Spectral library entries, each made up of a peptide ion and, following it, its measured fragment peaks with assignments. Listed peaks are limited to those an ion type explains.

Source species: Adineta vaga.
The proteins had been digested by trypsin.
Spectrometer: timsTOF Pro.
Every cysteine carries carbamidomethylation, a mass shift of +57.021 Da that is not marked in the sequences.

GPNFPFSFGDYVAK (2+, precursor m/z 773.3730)
241.132:5 [a3] 269.125:18 [b3] 320.121:5 [FGD internal] 388.198:58 [a4] 398.182:5 [b4-18] 399.168:13 [b4-17] 416.196:26 [b4] 480.283:12 [y4] 485.254:6 [a5] 496.221:6 [b5-17]
513.247:8 [b5] 565.780:19 [y10^2] 639.315:13 [y11^2] 651.276:12 [PFSFGD internal] 652.330:15 [y6] 660.315:6 [b6] 744.861:6 [y13^2] 747.349:4 [b7] 764.862:16 [precursor-17^2] 799.397:18 [y7]
886.433:28 [y8] 1033.497:19 [y9] 1130.551:100 [y10] 1277.620:5 [y11]
Conf.: confident

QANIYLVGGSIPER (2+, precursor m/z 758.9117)
296.139:7 [b3-18] 314.147:32 [b3] 384.189:7 [y3-17] 401.217:25 [y3] 409.227:9 [b4-18] 410.206:21 [b4-17] 427.233:16 [b4] 514.301:7 [y4] 572.287:11 [b5-18] 573.269:36 [b5-17]
590.294:22 [b5] 658.352:24 [y6] 686.349:11 [b6-17] 703.375:11 [b6] 715.377:100 [y7] 749.910:27 [precursor-18^2] 750.403:28 [precursor-17^2] 814.441:70 [y8] 927.527:51 [y9] 928.528:54 [y9 isotope]
1090.589:62 [y10]
Conf.: confident

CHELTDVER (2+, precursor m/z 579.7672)
267.111:5 [HE internal] 270.101:10 [a2] 280.084:3 [b2-18] 287.133:5 [y2-17] 298.098:34 [b2] 403.231:16 [y3] 427.142:37 [b3] 499.751:41 [y8^2] 518.257:17 [y4] 540.225:6 [b4]
570.762:25 [precursor-18^2] 571.253:40 [precursor-17^2] 619.306:65 [y5] 732.388:65 [y6] 738.294:4 [b6-18] 756.299:15 [b6] 843.422:15 [y7-18] 861.433:100 [y7] 998.490:13 [y8]
Conf.: confident

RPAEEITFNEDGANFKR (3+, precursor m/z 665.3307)
390.208:19 [b7-18^2] 399.213:15 [b7^2] 454.243:12 [b4] 468.725:8 [y8^2] 525.760:11 [y9^2] 555.294:6 [a5] 564.326:27 [y4] 583.285:77 [b5] 594.292:24 [b10^2] 599.285:7 [y10^2]
635.364:24 [y5] 643.292:9 [b11-17^2] 649.813:14 [y11^2] 659.663:14 [precursor-17^3] 659.996:26 [precursor-17^3 isotope] 675.360:13 [y6-17] 692.386:65 [y6] 696.366:92 [b6] 769.422:9 [a7] 779.406:48 [b7-18]
797.417:100 [b7] 807.413:76 [y7] 916.487:10 [a8] 918.443:11 [y8-18] 936.455:42 [y8] 944.479:37 [b8] 1033.470:10 [y9-17] 1050.497:33 [y9] 1058.523:15 [b9] 1197.582:8 [y10]
Conf.: confident

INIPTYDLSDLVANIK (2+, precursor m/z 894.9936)
211.106:3 [b2-17] 228.136:29 [b2] 328.189:3 [DLV internal] 341.218:16 [b3] 445.279:10 [y4] 477.198:16 [PTYD internal] 590.287:5 [PTYDL internal] 657.425:7 [y6] 702.381:5 [b6] 715.877:4 [y13-18^2]
724.886:100 [y13^2] 772.458:12 [y7] 781.428:19 [y14^2] 781.928:31 [y14^2 isotope] 800.396:3 [b7-17] 859.490:20 [y8] 886.472:6 [precursor-17^2] 972.577:6 [y9] 1087.594:10 [y10] 1351.711:5 [y12]
1430.734:2 [y13-18] 1448.769:19 [y13]
Conf.: confident